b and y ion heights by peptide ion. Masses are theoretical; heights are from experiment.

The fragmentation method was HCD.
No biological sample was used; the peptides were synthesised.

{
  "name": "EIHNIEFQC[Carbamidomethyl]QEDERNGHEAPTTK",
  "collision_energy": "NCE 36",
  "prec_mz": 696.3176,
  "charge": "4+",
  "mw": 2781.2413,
  "ms2": {"147.113": [21, "y1"], "248.160": [27, "y2"], "380.193": [41, "b3"], "446.261": [100, "y4"], "494.236": [68, "b4"], "495.231": [7, "y13(3+)"], "517.298": [36, "y5"], "607.320": [46, "b5"], "620.307": [38, "y11(2+)"], "646.341": [19, "y6"], "677.821": [16, "y12(2+)"], "736.362": [66, "b6"], "742.342": [45, "y13(2+)"], "806.372": [32, "y14(2+)"], "883.431": [24, "b7"], "886.387": [50, "y15(2+)"]}
}

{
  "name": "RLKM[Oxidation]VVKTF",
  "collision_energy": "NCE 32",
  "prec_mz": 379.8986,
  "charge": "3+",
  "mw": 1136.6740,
  "ms2": {"166.086": [60, "y1"], "199.647": [2, "b3(2+)"], "267.134": [20, "y2"], "270.192": [24, "b2"], "273.165": [7, "b4(2+)"], "322.699": [11, "b5(2+)"], "372.233": [5, "b6(2+)"], "395.229": [28, "y3"], "398.287": [100, "b3"], "436.281": [6, "b7(2+)"], "486.805": [4, "b8(2+)"], "494.297": [19, "y4"], "545.323": [7, "b4"], "593.366": [5, "y5"], "644.391": [8, "b5"], "743.460": [14, "b6"]}
}

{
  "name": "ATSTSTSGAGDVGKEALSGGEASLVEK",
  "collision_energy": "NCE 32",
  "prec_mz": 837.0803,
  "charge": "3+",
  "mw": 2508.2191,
  "ms2": {"147.113": [14, "y1"], "173.092": [44, "b2"], "260.124": [5, "b3"], "276.155": [28, "y2"], "361.172": [6, "b4"], "375.224": [28, "y3"], "448.204": [3, "b5"], "488.308": [14, "y4"], "488.751": [2, "y10(2+)"], "545.293": [1, "y11(2+)"], "549.251": [2, "b6"], "575.340": [19, "y5"], "646.377": [24, "y6"], "675.313": [8, "b15(2+)"], "693.305": [3, "b8"], "709.380": [6, "y14(2+)"], "710.831": [3, "b16(2+)"], "737.891": [15, "y15(2+)"], "764.342": [5, "b9"], "767.373": [3, "b17(2+)"], "775.420": [6, "y7"], "787.425": [22, "y16(2+)"], "832.441": [17, "y8"], "844.939": [5, "y17(2+)"], "873.449": [26, "y18(2+)"], "889.463": [59, "y9"], "908.968": [13, "y19(2+)"], "936.391": [4, "b11"], "937.479": [44, "y20(2+)"], "976.495": [100, "y10"], "980.995": [50, "y21(2+)"], "1031.519": [42, "y22(2+)"], "1035.459": [2, "b12"], "1075.035": [40, "y23(2+)"], "1089.579": [34, "y11"], "1125.558": [23, "y24(2+)"], "1160.616": [30, "y12"], "1169.074": [30, "y25(2+)"], "1289.658": [23, "y13"], "1349.618": [2, "b15"], "1417.753": [5, "y14"], "1420.655": [4, "b16"], "1474.775": [16, "y15"], "1573.843": [5, "y16"], "1688.870": [2, "y17"], "1745.892": [3, "y18"]}
}

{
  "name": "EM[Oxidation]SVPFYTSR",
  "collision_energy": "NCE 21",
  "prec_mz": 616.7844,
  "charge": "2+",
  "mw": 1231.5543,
  "ms2": {"262.151": [1, "y2"], "277.085": [6, "b2"], "363.199": [4, "y3"], "364.117": [2, "b3"], "385.695": [7, "y6(2+)"], "463.186": [10, "b4"], "526.262": [3, "y4"], "673.330": [1, "y5"], "770.383": [100, "y6"], "869.452": [2, "y7"], "956.484": [10, "y8"]}
}

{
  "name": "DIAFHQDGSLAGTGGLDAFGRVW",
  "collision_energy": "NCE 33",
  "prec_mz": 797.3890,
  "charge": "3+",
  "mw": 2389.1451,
  "ms2": {"205.097": [38, "y1"], "229.118": [29, "b2"], "300.155": [24, "b3"], "304.166": [17, "y2"], "332.682": [2, "y5(2+)"], "368.200": [8, "y6(2+)"], "447.224": [3, "b4"], "460.267": [13, "y3"], "486.215": [7, "b9(2+)"], "517.288": [71, "y4"], "539.277": [2, "y10(2+)"], "542.757": [7, "b10(2+)"], "578.275": [7, "b11(2+)"], "584.283": [18, "b5"], "589.801": [1, "y11(2+)"], "606.786": [4, "b12(2+)"], "653.831": [2, "y13(2+)"], "657.310": [5, "b13(2+)"], "664.357": [78, "y5"], "685.820": [3, "b14(2+)"], "712.341": [14, "b6"], "714.331": [5, "b15(2+)"], "735.394": [83, "y6"], "827.368": [14, "b7"], "828.387": [8, "b17(2+)"], "850.421": [100, "y7"], "884.390": [9, "b8"], "963.505": [17, "y8"], "971.422": [37, "b9"], "1020.526": [30, "y9"], "1044.001": [13, "b21(2+)"], "1077.548": [37, "y10"], "1081.524": [1, "y21(2+)"], "1084.506": [20, "b10"], "1093.535": [3, "b22(2+)"], "1155.543": [22, "b11"], "1178.595": [7, "y11"], "1212.564": [8, "b12"], "1235.617": [15, "y12"], "1306.654": [3, "y13"], "1313.612": [2, "b13"], "1427.655": [3, "b15"]}
}

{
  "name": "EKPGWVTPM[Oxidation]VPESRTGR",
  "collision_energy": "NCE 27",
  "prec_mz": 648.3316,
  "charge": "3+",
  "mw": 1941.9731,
  "ms2": {"258.145": [2, "b2"], "288.664": [2, "y5(2+)"], "401.712": [1, "y7(2+)"], "573.290": [11, "y10(2+)"], "598.298": [2, "b5"], "623.814": [19, "y11(2+)"], "673.348": [22, "y12(2+)"], "766.388": [10, "y13(2+)"], "794.899": [16, "y14(2+)"], "802.417": [1, "y7"], "843.425": [100, "y15(2+)"]}
}

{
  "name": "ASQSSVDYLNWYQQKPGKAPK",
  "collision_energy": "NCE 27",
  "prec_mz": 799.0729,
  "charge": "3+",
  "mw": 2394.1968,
  "ms2": {"147.113": [2, "y1"], "159.076": [12, "b2"], "244.166": [20, "y2"], "287.135": [8, "b3"], "315.203": [13, "y3"], "363.237": [1, "y7(2+)"], "374.167": [12, "b4"], "461.199": [4, "b5"], "491.296": [2, "y9(2+)"], "560.267": [3, "b6"], "572.827": [5, "y10(2+)"], "597.372": [30, "y6"], "665.867": [10, "y11(2+)"], "675.294": [3, "b7"], "722.888": [23, "y12(2+)"], "725.467": [7, "y7"], "779.430": [24, "y13(2+)"], "838.358": [2, "b8"], "853.525": [5, "y8"], "860.962": [35, "y14(2+)"], "918.476": [75, "y15(2+)"], "968.010": [46, "y16(2+)"], "981.584": [7, "y9"], "1011.526": [55, "y17(2+)"], "1055.042": [100, "y18(2+)"], "1119.071": [10, "y19(2+)"], "1144.647": [13, "y10"], "1330.727": [4, "y11"], "1444.770": [6, "y12"], "1557.854": [2, "y13"]}
}

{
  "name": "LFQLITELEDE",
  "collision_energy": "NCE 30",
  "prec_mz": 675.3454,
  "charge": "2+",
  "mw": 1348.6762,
  "ms2": {"148.060": [75, "y1"], "261.160": [20, "b2"], "263.087": [100, "y2"], "389.218": [78, "b3"], "392.130": [24, "y3"], "502.302": [63, "b4"], "505.214": [22, "y4"], "615.386": [20, "b5"], "716.434": [11, "b6"], "735.304": [17, "y6"]}
}

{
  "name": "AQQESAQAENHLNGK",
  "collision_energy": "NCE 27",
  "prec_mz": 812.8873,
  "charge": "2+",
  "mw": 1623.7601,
  "ms2": {"200.103": [78, "b2"], "204.134": [39, "y2"], "318.177": [45, "y3"], "328.162": [36, "b3"], "431.261": [30, "y4"], "457.204": [24, "b4"], "544.236": [21, "b5"], "568.320": [37, "y5"], "682.363": [20, "y6"], "713.339": [68, "y13(2+)"], "811.406": [41, "y7"], "882.443": [65, "y8"], "1010.501": [55, "y9"], "1081.538": [46, "y10"], "1168.571": [100, "y11"], "1297.613": [73, "y12"], "1425.672": [35, "y13"]}
}

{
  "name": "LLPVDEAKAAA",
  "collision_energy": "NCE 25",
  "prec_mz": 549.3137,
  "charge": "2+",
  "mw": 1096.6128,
  "ms2": {"227.175": [7, "b2"], "436.230": [100, "y9(2+)"], "492.772": [2, "y10(2+)"], "675.331": [5, "y7"], "774.399": [1, "y8"], "871.452": [11, "y9"]}
}

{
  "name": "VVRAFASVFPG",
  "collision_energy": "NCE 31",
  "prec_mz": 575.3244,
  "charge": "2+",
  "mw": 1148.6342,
  "ms2": {"173.092": [100, "y2"], "320.160": [12, "y3"], "355.245": [1, "b3"], "644.388": [1, "b6"], "731.420": [7, "b7"], "830.488": [35, "b8"], "977.557": [63, "b9"]}
}

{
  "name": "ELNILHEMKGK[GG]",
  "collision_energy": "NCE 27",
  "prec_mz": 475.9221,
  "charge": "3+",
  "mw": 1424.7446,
  "ms2": {"243.134": [5, "b2"], "261.156": [1, "y1"], "357.177": [2, "b3"], "422.211": [57, "y6(2+)"], "446.272": [10, "y3"], "478.753": [100, "y7(2+)"], "535.295": [40, "y8(2+)"], "554.795": [1, "b9(2+)"], "577.313": [11, "y4"], "583.305": [3, "b10(2+)"], "592.316": [83, "y9(2+)"], "648.858": [10, "y10(2+)"], "706.355": [26, "y5"], "843.414": [18, "y6"], "956.498": [8, "y7"], "980.487": [2, "b8"]}
}

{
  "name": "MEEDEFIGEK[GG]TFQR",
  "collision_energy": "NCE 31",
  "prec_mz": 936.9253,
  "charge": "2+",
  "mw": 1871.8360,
  "ms2": {"175.119": [6, "y1"], "261.090": [17, "b2"], "303.178": [4, "y2"], "390.133": [7, "b3"], "450.246": [6, "y3"], "490.251": [1, "y7(2+)"], "505.160": [10, "b4"], "546.793": [1, "y8(2+)"], "551.294": [11, "y4"], "620.328": [1, "y9(2+)"], "634.202": [9, "b5"], "781.271": [8, "b6"], "793.432": [15, "y5"], "806.884": [2, "y12(2+)"], "871.405": [2, "y13(2+)"], "894.355": [2, "b7"], "922.474": [11, "y6"], "979.496": [100, "y7"], "1092.580": [37, "y8"], "1239.648": [21, "y9"], "1368.691": [7, "y10"], "1483.718": [7, "y11"], "1612.760": [4, "y12"]}
}